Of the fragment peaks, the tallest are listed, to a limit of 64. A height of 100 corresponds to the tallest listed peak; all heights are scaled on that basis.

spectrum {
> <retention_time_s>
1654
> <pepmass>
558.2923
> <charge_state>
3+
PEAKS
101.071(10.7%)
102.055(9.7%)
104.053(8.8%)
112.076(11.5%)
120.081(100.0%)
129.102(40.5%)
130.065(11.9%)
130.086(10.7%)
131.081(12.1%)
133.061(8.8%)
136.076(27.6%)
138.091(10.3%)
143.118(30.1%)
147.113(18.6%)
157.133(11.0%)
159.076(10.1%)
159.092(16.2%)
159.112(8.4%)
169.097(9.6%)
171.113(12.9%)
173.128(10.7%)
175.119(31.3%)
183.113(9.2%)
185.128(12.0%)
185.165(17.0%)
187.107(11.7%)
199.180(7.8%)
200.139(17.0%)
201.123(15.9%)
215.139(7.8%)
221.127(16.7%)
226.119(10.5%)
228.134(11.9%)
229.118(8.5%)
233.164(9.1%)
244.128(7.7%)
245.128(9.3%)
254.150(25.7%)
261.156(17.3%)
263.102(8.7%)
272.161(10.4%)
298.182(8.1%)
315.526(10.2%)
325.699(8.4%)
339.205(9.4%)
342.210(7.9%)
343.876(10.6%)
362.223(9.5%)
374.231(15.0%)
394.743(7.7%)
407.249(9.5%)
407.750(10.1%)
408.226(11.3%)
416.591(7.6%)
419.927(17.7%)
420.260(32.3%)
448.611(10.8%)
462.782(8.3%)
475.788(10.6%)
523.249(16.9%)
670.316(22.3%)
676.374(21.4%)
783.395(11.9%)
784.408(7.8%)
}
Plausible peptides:
  GTLVTFGDVLFDFNK (0.99)
PTMs: none; Calculated monoisotopic mass: 1671.8508 Da; Explained intensity: 36%; Cleavages seen: 9 of 14; Residues whose order the peaks leave open: G1-T2, V4-G7, D8-V9
Interpreted peaks:
120.081  immonium F
129.102  y1-H2O
254.150  b3-H2O
670.316  y5
676.374  b7
147.113  y1
261.156  y2
523.249  y4
131.081  y2(2+)
783.395  y6
408.226  y3
130.086  y1-NH3
272.161  b3
159.076  b2
244.128  y2-NH3

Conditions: The peptides come from proteins digested with trypsin. Peptides were fragmented with HCD and the spectra were recorded on Q Exactive HF.